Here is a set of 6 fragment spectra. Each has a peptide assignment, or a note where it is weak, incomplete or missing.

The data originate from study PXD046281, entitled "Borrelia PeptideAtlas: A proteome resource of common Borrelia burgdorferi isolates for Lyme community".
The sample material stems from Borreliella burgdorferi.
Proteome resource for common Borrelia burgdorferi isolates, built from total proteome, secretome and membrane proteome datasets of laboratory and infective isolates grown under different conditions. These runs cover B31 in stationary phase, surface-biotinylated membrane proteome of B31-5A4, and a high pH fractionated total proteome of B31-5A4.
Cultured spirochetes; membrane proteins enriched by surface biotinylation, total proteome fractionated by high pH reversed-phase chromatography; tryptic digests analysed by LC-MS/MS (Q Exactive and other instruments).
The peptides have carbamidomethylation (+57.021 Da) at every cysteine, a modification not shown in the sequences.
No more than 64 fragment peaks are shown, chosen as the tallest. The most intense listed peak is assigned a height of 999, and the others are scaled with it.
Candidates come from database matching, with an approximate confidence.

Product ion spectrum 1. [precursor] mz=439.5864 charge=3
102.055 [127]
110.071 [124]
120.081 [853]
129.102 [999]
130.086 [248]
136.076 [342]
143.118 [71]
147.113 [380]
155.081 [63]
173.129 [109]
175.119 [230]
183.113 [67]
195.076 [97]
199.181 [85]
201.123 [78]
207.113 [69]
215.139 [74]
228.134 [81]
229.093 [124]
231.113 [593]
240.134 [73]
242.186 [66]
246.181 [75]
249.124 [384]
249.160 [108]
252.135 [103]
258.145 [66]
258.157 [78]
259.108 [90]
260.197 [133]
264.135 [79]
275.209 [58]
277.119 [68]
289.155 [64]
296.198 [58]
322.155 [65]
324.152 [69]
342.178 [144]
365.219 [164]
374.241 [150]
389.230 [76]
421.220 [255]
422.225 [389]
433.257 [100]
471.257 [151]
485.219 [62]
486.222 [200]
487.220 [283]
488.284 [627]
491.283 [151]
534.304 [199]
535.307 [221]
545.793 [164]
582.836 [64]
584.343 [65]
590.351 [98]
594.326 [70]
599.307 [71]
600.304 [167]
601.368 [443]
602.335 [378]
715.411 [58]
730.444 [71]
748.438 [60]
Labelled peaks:
| m/z | ion |
|---|---|
| 147.113 | y1 +K |
| 365.219 | y3 +FA |
| 183.113 | y3++ |
| 374.241 | y7++ |
| 228.134 | b2 +[+42.0106]-GK |
| 342.178 | b3 +N |
| 129.102 | y1-H2O |
| 130.086 | y1-NH3 |
| 201.123 | y2-NH3 |
| 730.444 | y7-NH3 |
| 471.257 | internal KNLN[+0.9840] |
| 120.081 | Imm-F |
Sequence: [+42.0106]-GKNLN[+0.9840]LIVGFAK, good
Mods: acetylation on the N-terminus and deamidation on N5; Chemical formula: C61H101N15O17; Share of listed intensity explained: 30%; Backbone bonds with an ion: 5 of 11; Order taken from the database: G1-K2, L4-N5, L6-G9, F10-A11

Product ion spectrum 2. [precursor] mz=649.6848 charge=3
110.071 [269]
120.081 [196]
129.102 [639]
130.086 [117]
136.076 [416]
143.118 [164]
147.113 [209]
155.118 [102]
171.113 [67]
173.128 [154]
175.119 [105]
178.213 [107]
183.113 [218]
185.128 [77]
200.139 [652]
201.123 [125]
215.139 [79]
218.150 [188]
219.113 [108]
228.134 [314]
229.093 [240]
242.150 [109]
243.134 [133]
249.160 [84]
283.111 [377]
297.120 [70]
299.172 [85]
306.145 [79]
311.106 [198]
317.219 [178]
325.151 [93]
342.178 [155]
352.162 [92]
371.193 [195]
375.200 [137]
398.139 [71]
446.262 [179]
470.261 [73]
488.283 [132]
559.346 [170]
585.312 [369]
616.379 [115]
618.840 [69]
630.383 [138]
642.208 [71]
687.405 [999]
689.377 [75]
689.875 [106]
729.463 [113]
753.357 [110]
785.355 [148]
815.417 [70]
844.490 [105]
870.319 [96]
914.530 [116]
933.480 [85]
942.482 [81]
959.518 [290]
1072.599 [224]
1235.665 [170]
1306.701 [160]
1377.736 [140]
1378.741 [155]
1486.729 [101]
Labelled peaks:
| m/z | ion |
|---|---|
| 147.113 | y1 +K |
| 375.200 | y3 +NN |
| 488.283 | y4 +I |
| 616.379 | y5 +K |
| 729.463 | y6 +I |
| 844.490 | y7 +D |
| 959.518 | y8 +D |
| 1072.599 | y9 +I |
| 1235.665 | y10 +Y |
| 1306.701 | y11 +A |
| 1377.736 | y12 +A |
| 689.377 | y12++ |
| 228.134 | b2 +NL |
| 342.178 | b3 +N |
| 129.102 | y1-H2O |
| 130.086 | y1-NH3 |
| 942.482 | y8-NH3 |
| 325.151 | b3-NH3 |
| 200.139 | a2 |
| 299.172 | internal NIA |
| 306.145 | internal AAY |
| 136.076 | Imm-Y |
| 689.875 | y12++ M+1 |
| 1378.741 | y12 M+1 |
Sequence: NLNNIAAYIDDIKINNK picked at isotope +1, good
Mods: none; Chemical formula: C85H140N24O28; Share of listed intensity explained: 42%; Backbone bonds with an ion: 13 of 16; Order taken from the database: N1-L2, N4-I5

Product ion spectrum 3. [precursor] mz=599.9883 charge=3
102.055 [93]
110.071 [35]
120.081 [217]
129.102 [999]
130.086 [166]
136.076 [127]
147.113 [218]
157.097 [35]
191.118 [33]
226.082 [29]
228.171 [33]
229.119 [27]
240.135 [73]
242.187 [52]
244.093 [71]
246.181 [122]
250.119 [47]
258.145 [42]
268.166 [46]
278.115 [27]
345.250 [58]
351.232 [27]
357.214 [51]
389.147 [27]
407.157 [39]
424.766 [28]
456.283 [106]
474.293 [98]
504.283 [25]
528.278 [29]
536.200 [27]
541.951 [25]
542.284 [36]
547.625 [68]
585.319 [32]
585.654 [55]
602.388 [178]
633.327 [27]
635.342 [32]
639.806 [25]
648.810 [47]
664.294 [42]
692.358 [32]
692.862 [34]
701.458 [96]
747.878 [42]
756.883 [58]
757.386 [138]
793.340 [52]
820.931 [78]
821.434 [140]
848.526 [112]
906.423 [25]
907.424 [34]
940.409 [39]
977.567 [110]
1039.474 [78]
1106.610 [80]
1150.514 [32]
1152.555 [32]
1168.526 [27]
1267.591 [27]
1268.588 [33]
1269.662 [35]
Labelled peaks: no assignments
Sequence: no peptide assigned

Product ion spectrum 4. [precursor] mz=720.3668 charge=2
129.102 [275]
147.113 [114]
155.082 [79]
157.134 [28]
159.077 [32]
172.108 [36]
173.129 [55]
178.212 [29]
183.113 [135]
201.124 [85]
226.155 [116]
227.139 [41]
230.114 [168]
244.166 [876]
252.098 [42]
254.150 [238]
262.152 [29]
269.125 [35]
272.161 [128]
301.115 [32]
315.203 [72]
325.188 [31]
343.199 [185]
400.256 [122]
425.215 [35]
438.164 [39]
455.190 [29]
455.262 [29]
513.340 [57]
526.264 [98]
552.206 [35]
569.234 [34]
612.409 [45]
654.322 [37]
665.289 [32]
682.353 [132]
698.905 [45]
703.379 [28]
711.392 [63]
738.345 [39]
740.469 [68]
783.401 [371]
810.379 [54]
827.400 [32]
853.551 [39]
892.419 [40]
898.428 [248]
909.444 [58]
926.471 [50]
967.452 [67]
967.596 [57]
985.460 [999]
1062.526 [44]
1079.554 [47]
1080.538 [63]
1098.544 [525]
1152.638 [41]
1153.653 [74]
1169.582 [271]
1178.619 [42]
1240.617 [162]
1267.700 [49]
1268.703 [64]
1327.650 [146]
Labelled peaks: no assignments
Sequence: no reliable match

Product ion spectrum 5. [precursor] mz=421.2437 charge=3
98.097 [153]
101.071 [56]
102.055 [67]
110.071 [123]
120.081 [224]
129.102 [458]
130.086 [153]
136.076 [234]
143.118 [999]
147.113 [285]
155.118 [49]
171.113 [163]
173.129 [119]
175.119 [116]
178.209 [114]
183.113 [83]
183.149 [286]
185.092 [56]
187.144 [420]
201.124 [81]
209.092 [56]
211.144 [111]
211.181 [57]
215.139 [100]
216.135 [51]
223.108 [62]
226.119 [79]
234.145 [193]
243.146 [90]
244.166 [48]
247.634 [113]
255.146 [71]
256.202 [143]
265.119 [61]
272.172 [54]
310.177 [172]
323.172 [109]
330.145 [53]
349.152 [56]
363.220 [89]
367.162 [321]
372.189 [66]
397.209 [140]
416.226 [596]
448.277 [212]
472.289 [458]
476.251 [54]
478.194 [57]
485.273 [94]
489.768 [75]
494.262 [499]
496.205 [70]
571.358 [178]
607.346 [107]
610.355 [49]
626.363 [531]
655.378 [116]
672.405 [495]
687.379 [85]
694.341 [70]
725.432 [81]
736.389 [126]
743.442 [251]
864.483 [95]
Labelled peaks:
| m/z | ion |
|---|---|
| 147.113 | y1 +K |
| 234.145 | y2 +S |
| 494.262 | y4 +M[+15.9949]I |
| 247.634 | y4++ |
| 607.346 | y5 +L |
| 171.113 | b1 +[+42.0106]-K |
| 655.378 | b5 |
| 129.102 | y1-H2O |
| 130.086 | y1-NH3 |
| 216.135 | y2-H2O |
| 476.251 | y4-H2O |
| 143.118 | a1 |
| 372.189 | internal KEN |
| 485.273 | internal KENI |
| 102.055 | Imm-E |
Sequence: [+42.0106]-KKENILM[+15.9949]ISK, firm
Mods: acetylation on the N-terminus and oxidation on M7; Chemical formula: C55H100N14O17S; Share of listed intensity explained: 32%; Backbone bonds with an ion: 5 of 9; Order taken from the database: K2-I5, M7-I8

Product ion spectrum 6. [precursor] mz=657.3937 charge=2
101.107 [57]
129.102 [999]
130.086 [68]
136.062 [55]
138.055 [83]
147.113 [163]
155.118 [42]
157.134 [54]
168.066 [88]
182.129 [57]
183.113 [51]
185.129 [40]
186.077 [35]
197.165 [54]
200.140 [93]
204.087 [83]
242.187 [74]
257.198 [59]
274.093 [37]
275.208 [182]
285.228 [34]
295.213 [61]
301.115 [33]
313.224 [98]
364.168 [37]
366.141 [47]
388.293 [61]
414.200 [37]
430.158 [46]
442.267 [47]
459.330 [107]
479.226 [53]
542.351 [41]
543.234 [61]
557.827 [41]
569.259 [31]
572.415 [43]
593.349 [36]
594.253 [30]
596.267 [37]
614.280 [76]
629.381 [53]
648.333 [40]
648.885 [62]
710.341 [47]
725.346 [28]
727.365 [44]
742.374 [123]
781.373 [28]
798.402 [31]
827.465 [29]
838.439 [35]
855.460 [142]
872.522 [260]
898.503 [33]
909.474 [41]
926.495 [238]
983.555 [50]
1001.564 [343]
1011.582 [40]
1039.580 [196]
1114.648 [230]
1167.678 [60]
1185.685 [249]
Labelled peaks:
| m/z | ion |
|---|---|
| 147.113 | y1 +K |
| 275.208 | y2 +K |
| 388.293 | y3 +I |
| 1114.648 | y9 |
| 557.827 | y9++ |
| 1185.685 | y10 +A |
| 593.349 | y10++ |
| 200.140 | b2 +KA |
| 926.495 | b8 |
| 1039.580 | b9 +I |
| 1167.678 | b10 +K |
| 129.102 | y1-H2O |
| 130.086 | y1-NH3 |
| 257.198 | y2-H2O |
| 182.129 | b2-H2O |
| 183.113 | b2-NH3 |
| 909.474 | b8-NH3 |
| 101.107 | a1 |
| 898.503 | a8 |
| 1011.582 | a9 |
| 648.885 | precursor-NH3++ |
Sequence: KAN[+0.9840]EIIQQIKK, tentative / KANEIIQ[+0.9840]QIKK, speculative / KANEIIQQ[+0.9840]IKK, speculative
The fragments leave the site open.